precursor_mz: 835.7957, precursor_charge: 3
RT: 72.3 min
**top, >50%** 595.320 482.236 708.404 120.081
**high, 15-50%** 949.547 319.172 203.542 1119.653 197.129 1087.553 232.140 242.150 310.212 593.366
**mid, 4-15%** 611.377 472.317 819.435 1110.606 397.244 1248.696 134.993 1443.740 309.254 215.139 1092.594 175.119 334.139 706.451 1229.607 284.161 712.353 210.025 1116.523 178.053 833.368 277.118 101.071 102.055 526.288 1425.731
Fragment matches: y5 = 595.320, y4 = 482.236, y6 = 708.404, immonium F = 120.081, y8 = 949.547, y3 = 319.172, y10 = 1119.653, b2-H2O = 197.129, y2 = 232.140, int. LQ = 242.150, b3-H2O = 310.212, b6-H2O = 593.366, b6 = 611.377, y7-NH3 = 819.435, b11 = 1110.606, int. LPSV = 397.244, y11 = 1248.696, b14 = 1443.740, b2 = 215.139, b11-H2O = 1092.594, y1 = 175.119, int. DAF = 334.139, b7-H2O = 706.451, int. PSV = 284.161, int. FE = 277.118, immonium Q = 101.071, immonium E = 102.055, int. PSVIE = 526.288, b14-H2O = 1425.731
ID: LTLPSVIEADAFEGLLQLIYSGR
P(correct): 0.99
PTMs: none; Formula: C115H185N27O35; Monoisotopic mass: 2504.3526 Da; Mass error: +5.0 ppm; Share of listed intensity explained: 83%; Backbone bonds with an ion: 13 of 22; Species: Homo sapiens; Precursor neutral mass: 2504.365 Da

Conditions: The sample was obtained from Homo sapiens. Experimental condition: strain: U2OS; material: cells; method: Q Exactive HF; fraction: F6. Proteins were cut into peptides with trypsin. Fragmentation by HCD.